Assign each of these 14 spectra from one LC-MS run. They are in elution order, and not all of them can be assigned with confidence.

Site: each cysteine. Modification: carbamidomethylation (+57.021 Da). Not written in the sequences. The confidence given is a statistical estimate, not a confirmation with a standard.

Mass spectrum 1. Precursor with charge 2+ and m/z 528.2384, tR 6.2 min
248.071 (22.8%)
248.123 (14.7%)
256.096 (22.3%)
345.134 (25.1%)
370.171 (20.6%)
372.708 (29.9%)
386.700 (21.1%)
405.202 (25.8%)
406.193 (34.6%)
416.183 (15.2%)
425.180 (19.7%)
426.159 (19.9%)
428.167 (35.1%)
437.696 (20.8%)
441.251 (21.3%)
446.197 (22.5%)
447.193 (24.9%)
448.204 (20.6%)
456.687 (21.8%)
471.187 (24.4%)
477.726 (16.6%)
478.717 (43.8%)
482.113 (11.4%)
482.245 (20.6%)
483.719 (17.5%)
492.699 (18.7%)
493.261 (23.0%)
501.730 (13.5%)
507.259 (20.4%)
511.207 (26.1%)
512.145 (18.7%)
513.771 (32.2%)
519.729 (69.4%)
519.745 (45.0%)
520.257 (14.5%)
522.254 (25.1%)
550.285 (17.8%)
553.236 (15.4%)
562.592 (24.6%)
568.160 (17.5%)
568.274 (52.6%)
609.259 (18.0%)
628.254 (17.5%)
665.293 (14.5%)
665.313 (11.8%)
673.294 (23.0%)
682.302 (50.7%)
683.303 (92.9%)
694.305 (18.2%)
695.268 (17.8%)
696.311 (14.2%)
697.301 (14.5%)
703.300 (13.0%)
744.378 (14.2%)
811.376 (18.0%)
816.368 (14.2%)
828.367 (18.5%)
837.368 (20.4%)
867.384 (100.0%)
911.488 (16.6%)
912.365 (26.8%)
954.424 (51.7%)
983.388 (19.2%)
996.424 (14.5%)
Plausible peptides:
* TSGQNYETR (0.98)
Formula: C42H66N14O18 | Calculated mass: 1054.4680 Da | Intensity explained: 25% | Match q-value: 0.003 | Protein: Thioredoxin reductase (Amuc_1269, B2URK9)
Marked peaks:
405.202,y3
568.274,y4
682.302,y5
867.384,y7
954.424,y8
477.726,y8 2+
665.293,y5-NH3
471.187,b5-NH3
519.729,precursor-NH3 2+

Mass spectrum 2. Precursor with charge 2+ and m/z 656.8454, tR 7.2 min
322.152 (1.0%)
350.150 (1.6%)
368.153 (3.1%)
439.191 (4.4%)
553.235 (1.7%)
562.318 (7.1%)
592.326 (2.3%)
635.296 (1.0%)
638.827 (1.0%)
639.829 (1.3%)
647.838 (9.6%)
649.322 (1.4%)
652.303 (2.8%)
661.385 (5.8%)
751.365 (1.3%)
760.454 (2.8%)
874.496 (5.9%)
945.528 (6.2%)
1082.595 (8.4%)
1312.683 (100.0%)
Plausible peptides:
* ETHANVVHLHR (0.99)
Formula: C56H89N21O16 | Calculated mass: 1311.6796 Da | Intensity explained: 96% | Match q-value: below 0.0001 | Protein: DUF58 domain-containing protein (Amuc_1780, B2UMP2)
Marked peaks:
562.318,y4
661.385,y5
760.454,y6
874.496,y7
945.528,y8
1082.595,y9
592.326,y10 2+
368.153,b3
439.191,b4
553.235,b5
652.303,b6
751.365,b7
647.838,precursor-H2O 2+
1312.683,precursor

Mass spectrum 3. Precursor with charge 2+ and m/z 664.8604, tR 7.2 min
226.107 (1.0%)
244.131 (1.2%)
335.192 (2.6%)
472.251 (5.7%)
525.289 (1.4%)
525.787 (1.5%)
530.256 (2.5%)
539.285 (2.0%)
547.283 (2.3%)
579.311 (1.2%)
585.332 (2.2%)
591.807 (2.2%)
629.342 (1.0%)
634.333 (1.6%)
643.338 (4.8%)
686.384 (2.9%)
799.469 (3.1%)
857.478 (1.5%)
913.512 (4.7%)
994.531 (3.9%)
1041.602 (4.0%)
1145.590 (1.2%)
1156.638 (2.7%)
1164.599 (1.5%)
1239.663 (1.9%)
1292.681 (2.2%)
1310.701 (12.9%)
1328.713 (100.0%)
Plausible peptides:
* ATDKNITIHTSK (0.99)
Formula: C56H97N17O20 | Calculated mass: 1327.7096 Da | Intensity explained: 85% | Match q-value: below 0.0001 | Protein: Peptidyl-prolyl cis-trans isomerase (Amuc_1026, B2UQW7)
Marked peaks:
335.192,y3
472.251,y4
585.332,y5
686.384,y6
799.469,y7
913.512,y8
1041.602,y9
1156.638,y10
629.342,y11 2+
530.256,b5
643.338,b6
857.478,b8
994.531,b9
591.807,b11 2+
1239.663,y11-H2O
539.285,b10-H2O 2+
1164.599,b11-H2O
1328.713,precursor

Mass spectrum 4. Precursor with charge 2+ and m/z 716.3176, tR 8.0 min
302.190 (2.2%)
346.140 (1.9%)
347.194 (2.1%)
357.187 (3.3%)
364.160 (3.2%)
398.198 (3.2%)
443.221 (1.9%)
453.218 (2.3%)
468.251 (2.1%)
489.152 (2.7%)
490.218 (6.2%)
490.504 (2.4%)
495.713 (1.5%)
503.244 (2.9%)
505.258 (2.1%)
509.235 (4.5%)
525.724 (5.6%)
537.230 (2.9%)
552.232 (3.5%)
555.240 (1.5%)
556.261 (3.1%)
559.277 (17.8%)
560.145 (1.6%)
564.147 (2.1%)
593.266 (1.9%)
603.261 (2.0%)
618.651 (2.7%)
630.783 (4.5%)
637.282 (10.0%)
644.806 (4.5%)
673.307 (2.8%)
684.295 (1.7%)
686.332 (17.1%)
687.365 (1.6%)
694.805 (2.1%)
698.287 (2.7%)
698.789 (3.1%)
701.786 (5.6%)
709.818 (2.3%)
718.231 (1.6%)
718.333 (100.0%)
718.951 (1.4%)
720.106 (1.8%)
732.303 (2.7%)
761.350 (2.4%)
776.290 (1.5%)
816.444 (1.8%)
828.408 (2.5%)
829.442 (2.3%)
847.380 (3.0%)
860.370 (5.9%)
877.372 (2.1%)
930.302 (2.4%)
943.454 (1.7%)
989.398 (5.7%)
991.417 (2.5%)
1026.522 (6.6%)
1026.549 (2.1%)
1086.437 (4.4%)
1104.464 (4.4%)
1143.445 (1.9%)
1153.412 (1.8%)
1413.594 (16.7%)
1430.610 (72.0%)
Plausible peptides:
* GTGLNEQENGPCR (0.90)
Formula: C55H90N20O23S | Calculated mass: 1430.6208 Da | Intensity explained: 9% | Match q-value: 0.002 | Protein: UvrABC system protein A (Amuc_1452, B2UL01)
Marked peaks:
603.261,y5
732.303,y6
860.370,y7
989.398,y8
552.232,y9 2+
637.282,y11 2+
443.221,b5
1086.437,y9-NH3
555.240,b6-NH3

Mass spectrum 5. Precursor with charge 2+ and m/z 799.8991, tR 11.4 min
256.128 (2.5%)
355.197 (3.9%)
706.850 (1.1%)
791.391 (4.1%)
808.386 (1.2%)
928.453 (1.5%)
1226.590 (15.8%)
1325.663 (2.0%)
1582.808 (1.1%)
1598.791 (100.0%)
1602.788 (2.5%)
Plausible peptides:
* VSSVPSNHGESIVMR (0.90)
Formula: C66H111N21O23S | Calculated mass: 1597.7882 Da | Intensity explained: 97% | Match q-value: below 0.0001 | Protein: Type II secretion system protein E (Amuc_1586, B2ULL9)
Marked peaks:
928.453,y8
1226.590,y11
1325.663,y12
706.850,y13 2+
808.386,b8
256.128,b3-H2O
355.197,b4-H2O
791.391,precursor-NH3 2+
1598.791,precursor

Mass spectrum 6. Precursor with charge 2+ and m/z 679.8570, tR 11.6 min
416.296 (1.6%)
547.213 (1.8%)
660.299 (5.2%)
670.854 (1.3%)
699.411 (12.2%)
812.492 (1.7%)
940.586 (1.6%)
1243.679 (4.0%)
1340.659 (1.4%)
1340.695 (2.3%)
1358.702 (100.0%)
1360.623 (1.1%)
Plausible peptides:
* DMGDKLPADLKR (0.45)
* DMGDKIPADLKR (0.45)
Marked peaks for the leading candidate:
416.296,y3
699.411,y6
812.492,y7
940.586,y8
1243.679,y11
547.213,b5
660.299,b6
670.854,precursor-H2O 2+
1358.702,precursor

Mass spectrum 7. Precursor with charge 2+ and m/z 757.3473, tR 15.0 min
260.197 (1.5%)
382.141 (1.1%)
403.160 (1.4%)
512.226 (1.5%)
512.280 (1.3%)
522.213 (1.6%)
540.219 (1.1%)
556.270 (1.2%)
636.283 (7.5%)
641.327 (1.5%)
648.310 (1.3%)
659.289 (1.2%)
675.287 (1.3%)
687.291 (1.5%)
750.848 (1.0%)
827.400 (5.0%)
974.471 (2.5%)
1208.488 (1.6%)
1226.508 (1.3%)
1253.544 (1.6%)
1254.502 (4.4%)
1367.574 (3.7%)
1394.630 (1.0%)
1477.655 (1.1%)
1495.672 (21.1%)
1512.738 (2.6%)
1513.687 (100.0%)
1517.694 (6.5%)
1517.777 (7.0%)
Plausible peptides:
* EICHFWEDHLK (0.99)
Formula: C69H96N18O19S | Calculated mass: 1512.6820 Da | Intensity explained: 75% | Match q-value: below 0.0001 | Protein: Glycosyl hydrolase (Amuc_1120, B2UR61)
Marked peaks:
260.197,y2
512.280,y4
641.327,y5
827.400,y6
974.471,y7
556.270,y8 2+
636.283,y9 2+
403.160,b3
540.219,b4
687.291,b5
1254.502,b9
1367.574,b10
1253.544,y9-H2O
522.213,b4-H2O
675.287,b10-H2O 2+
512.226,a4
1226.508,a9
1513.687,precursor

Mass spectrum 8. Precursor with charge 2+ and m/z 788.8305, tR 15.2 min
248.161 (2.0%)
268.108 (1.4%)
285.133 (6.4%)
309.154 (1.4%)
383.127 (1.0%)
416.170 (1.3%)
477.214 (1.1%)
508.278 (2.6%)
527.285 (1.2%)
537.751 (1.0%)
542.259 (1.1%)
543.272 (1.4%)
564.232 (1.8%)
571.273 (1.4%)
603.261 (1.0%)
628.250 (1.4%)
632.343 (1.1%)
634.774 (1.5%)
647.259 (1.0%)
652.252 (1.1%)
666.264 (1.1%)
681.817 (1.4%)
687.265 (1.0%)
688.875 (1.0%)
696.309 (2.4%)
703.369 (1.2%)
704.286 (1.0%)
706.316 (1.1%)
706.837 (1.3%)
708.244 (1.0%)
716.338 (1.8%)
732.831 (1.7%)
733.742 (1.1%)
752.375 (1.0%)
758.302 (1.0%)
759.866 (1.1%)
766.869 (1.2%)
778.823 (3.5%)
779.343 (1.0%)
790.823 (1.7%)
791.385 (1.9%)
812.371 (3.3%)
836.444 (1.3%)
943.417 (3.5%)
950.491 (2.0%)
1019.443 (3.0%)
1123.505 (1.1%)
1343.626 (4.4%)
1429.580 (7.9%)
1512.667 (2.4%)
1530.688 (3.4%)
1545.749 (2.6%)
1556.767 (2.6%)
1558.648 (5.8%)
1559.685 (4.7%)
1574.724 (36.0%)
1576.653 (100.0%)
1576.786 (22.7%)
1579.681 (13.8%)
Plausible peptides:
* FHM(+15.99)WM(+15.99)EGTGSYAK (0.90)
Formula: C70H97N17O21S2 | Calculated mass: 1575.6486 Da | Intensity explained: 42% | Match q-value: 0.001
Marked peaks:
812.371,y8
1429.580,y12
285.133,b2
1576.653,precursor

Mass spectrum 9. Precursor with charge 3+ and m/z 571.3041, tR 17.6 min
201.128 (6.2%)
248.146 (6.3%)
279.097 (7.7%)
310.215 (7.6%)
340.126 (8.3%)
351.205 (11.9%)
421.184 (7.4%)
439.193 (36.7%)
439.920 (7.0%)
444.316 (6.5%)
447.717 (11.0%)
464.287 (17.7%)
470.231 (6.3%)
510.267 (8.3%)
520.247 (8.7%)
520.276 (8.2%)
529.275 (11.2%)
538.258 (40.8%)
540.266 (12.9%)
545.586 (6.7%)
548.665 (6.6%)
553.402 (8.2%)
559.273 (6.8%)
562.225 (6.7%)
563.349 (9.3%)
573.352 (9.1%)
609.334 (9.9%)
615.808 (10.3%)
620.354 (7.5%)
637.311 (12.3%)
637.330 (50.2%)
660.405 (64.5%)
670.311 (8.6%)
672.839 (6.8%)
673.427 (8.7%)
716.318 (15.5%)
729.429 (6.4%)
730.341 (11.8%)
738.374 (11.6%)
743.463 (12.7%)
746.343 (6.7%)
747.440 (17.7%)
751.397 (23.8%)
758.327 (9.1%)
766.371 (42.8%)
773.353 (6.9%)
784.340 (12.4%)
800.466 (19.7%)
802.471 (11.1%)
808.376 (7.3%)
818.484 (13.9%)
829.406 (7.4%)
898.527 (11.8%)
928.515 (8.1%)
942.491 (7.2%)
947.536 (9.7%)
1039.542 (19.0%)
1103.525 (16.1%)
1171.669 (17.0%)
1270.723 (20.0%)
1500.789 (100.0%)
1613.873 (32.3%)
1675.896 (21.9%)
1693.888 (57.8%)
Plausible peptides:
* DHSVVVEQASPVLFGK (0.99)
Formula: C77H122N20O24 | Calculated mass: 1710.8941 Da | Intensity explained: 42% | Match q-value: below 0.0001 | Protein: Glycoside hydrolase family 31 (Amuc_1008, B2UQU9)
Marked peaks:
351.205,y3
464.287,y4
563.349,y5
660.405,y6
747.440,y7
818.484,y8
340.126,b3
439.193,b4
538.258,b5
637.330,b6
766.371,b7
447.717,b8 2+
729.429,y7-H2O
800.466,y8-H2O
928.515,y9-H2O
421.184,b4-H2O
520.247,b5-H2O
615.808,b12-H2O 2+
672.839,b13-NH3 2+
510.267,a5
609.334,a6
738.374,a7
310.215,int(PVL)
Likely also present: VLDDVKDNAAVEIAIK (3+), giving y4 444.316, y7 743.463, y11 1171.669, y14 1500.789, y15 1613.873

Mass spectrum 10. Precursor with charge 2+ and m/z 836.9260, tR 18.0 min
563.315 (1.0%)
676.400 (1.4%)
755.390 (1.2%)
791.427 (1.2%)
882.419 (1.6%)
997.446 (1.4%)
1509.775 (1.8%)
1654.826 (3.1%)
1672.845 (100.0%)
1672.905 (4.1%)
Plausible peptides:
* YKGTLLDGTVFDDTK (0.90)
Formula: C75H117N17O26 | Calculated mass: 1671.8356 Da | Intensity explained: 94% | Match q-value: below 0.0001 | Protein: Peptidyl-prolyl cis-trans isomerase (Amuc_1282, B2URM2)
Marked peaks:
882.419,y8
997.446,y9
1509.775,y14
755.390,y14 2+
563.315,b5
676.400,b6
791.427,b7
1672.845,precursor

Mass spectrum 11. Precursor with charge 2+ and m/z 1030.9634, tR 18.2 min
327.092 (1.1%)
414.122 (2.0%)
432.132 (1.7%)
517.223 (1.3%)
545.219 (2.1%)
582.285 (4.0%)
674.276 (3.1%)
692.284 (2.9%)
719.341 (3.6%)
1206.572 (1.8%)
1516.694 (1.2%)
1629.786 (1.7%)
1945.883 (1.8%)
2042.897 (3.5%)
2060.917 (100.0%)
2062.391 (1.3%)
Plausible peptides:
* DGGDSIFYESSALHSFNSK (0.90)
Formula: C90H129N23O33 | Calculated mass: 2059.9123 Da | Intensity explained: 96% | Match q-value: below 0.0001 | Protein: Uncharacterized protein (Amuc_0326, B2UMW0)
Marked peaks:
582.285,y5
719.341,y6
1206.572,y11
1516.694,y13
1629.786,y14
1945.883,y18
432.132,b5
545.219,b6
692.284,b7
327.092,b4-H2O
414.122,b5-H2O
674.276,b7-H2O
517.223,a6
2060.917,precursor

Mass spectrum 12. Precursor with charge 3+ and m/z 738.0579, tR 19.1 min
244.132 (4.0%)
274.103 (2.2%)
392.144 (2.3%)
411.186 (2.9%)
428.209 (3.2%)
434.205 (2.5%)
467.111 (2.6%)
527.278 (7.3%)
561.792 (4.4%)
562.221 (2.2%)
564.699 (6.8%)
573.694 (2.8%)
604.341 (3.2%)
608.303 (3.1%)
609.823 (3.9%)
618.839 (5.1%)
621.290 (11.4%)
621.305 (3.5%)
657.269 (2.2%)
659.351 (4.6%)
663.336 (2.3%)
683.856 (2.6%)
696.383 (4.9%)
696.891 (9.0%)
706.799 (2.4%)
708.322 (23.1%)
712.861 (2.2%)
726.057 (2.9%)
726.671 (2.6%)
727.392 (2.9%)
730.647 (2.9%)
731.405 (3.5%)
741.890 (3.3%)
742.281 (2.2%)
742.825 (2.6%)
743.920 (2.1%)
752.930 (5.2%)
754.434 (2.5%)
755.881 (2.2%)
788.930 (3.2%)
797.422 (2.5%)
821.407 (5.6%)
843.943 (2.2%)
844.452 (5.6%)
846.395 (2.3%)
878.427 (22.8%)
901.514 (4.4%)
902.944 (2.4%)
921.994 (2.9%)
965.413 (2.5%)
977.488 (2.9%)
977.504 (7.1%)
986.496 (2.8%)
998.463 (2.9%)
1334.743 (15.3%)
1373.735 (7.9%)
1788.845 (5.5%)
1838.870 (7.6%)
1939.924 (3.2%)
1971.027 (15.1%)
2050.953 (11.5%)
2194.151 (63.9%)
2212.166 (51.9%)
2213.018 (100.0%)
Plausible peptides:
* QLEGVGRPGDLLVGLSTSGNSR (0.90)
Formula: C92H158N30O33 | Calculated mass: 2211.1608 Da | Intensity explained: 39% | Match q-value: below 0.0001 | Protein: Phosphoheptose isomerase (gmhA, B2UNE0)
Marked peaks:
621.290,y6
708.322,y7
821.407,y8
878.427,y9
977.504,y10
1971.027,y20
428.209,b4
527.278,b5
561.792,b11 2+
1334.743,b13
696.383,b14 2+
752.930,b15 2+
411.186,b4-NH3
609.823,b12-NH3 2+
659.351,b13-NH3 2+
1373.735,b14-H2O
743.920,b15-H2O 2+
2212.166,precursor

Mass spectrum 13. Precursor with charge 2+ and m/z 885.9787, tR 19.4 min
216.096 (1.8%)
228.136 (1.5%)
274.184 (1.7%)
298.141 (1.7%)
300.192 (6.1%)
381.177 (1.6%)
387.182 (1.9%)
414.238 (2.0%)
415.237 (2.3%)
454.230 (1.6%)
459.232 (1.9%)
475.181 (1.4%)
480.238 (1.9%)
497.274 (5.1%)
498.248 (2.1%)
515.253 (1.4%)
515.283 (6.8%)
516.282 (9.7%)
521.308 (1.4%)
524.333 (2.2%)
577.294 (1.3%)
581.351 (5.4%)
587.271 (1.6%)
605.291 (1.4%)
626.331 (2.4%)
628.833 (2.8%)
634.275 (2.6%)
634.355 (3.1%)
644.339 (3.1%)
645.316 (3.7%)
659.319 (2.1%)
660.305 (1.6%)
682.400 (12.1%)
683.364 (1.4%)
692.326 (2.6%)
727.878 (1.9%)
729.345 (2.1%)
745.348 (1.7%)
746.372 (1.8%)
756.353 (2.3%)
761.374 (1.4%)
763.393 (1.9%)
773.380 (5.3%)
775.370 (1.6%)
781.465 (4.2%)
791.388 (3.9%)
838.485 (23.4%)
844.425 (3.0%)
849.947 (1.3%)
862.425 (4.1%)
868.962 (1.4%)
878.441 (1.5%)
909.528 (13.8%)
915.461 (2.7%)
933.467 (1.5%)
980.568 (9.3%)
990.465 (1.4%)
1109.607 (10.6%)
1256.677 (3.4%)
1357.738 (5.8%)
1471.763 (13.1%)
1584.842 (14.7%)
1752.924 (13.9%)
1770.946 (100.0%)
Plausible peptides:
* SVLNTFEAAGVTGHLVR (0.99)
Formula: C78H127N23O24 | Calculated mass: 1769.9424 Da | Intensity explained: 78% | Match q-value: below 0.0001 | Protein: Imidazole glycerol phosphate synthase subunit HisH (hisH, B2UL24)
Marked peaks:
274.184,y2
524.333,y4
581.351,y5
682.400,y6
781.465,y7
838.485,y8
909.528,y9
980.568,y10
1109.607,y11
1256.677,y12
628.833,y12 2+
1357.738,y13
1471.763,y14
1584.842,y15
300.192,b3
414.238,b4
515.283,b5
791.388,b7
862.425,b8
933.467,b9
727.878,y14-NH3 2+
497.274,b5-H2O
498.248,b5-NH3
644.339,b6-H2O
645.316,b6-NH3
773.380,b7-H2O
844.425,b8-H2O
915.461,b9-H2O
763.393,a7
1770.946,precursor
216.096,int(NT)
228.136,int(LN)

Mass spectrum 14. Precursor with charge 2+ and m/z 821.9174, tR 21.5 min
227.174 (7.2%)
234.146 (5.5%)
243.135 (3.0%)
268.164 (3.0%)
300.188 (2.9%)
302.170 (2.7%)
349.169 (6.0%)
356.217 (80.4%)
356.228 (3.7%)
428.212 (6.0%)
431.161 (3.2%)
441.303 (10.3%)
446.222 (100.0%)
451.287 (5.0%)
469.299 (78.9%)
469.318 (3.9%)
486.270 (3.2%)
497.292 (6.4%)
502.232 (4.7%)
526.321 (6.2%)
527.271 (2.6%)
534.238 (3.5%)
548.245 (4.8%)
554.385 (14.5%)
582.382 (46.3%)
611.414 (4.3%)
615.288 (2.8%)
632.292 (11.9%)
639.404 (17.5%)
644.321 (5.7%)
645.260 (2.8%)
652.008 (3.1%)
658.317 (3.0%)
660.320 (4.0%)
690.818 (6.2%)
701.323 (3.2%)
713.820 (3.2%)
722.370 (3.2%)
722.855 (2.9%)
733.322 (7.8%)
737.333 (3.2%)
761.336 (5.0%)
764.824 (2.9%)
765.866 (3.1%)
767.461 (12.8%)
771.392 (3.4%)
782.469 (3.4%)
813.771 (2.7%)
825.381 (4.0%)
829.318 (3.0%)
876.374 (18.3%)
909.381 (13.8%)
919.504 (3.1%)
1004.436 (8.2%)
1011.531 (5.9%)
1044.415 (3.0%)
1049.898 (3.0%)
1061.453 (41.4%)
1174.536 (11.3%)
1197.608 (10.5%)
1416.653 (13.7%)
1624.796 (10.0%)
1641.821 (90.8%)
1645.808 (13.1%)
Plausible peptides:
* ILELLGQDEWPDSK (0.99)
Formula: C74H115N17O25 | Calculated mass: 1641.8250 Da | Intensity explained: 67% | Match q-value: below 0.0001 | Protein: ParB-like partition protein (Amuc_0133, B2ULT3)
Marked peaks:
234.146,y2
349.169,y3
446.222,y4
632.292,y5
761.336,y6
876.374,y7
1004.436,y8
1061.453,y9
1174.536,y10
1416.653,y12
227.174,b2
356.217,b3
469.299,b4
582.382,b5
639.404,b6
767.461,b7
1011.531,b9
1197.608,b10
428.212,y4-H2O
1044.415,y9-NH3
451.287,b4-H2O
441.303,a4
554.385,a5
611.414,a6
243.135,int(LE)

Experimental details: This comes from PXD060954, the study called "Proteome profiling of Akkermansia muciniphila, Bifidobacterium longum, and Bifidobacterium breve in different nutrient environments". The sample was obtained from Akkermansia muciniphila ATCC BAA-835. Sample conditions: strain: ATCC BAA-835; treatment: monoculture; medium: BHI base medium; material: cell pellet; time: 24 h. The enzyme used for digestion was trypsin. Which instrument? timsTOF Pro.